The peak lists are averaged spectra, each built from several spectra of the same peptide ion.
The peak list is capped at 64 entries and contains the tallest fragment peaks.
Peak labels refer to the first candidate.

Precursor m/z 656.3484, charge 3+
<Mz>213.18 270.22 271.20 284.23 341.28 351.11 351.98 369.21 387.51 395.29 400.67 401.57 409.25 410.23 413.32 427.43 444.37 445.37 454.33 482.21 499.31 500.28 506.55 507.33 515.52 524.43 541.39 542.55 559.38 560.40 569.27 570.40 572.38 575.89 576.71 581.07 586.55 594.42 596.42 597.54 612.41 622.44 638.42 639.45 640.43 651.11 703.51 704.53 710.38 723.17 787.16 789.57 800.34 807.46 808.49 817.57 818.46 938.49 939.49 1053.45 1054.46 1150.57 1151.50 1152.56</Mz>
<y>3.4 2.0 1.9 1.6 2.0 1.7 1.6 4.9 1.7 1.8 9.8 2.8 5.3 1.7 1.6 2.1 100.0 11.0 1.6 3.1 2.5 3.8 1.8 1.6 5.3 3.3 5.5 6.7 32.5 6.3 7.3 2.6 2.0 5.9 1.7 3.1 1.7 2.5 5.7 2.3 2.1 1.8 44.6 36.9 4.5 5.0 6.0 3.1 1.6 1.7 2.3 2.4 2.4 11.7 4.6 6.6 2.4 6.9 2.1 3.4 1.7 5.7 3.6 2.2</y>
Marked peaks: 807.46 is y7, 400.67 is b7-H2O++ or b7-NH3++, 938.49 is y8, 817.57 is b7, 703.51 is b6, 575.89 is y10++, 1150.57 is y10, 409.25 is b7++, 515.52 is b9++, 808.49 is y7 13C, 1151.50 is y10 13C, 1053.45 is y9, 524.43 is y4, 581.07 is b10++, 704.53 is b6 13C, 818.46 is b7 13C, 787.16 is b14++, 939.49 is y8 13C, 1054.46 is y9 13C
Proposed peptides:
* RL[+6.0201]VAEKNPDMPADEL[+6.0201]EK: 99%
Mods: a heavy SILAC label on L2 and a heavy SILAC label on L15; Theoretical neutral mass: 1966.0232 Da; Intensity explained: 22%; Protein match: Arginine--tRNA ligase (argS, P11875); Position in protein: 403-419; Species: Escherichia coli

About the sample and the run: Biological source: Escherichia coli. Fragmented by HCD. Fragments were measured at unit resolution, so match them within 0.5 m/z.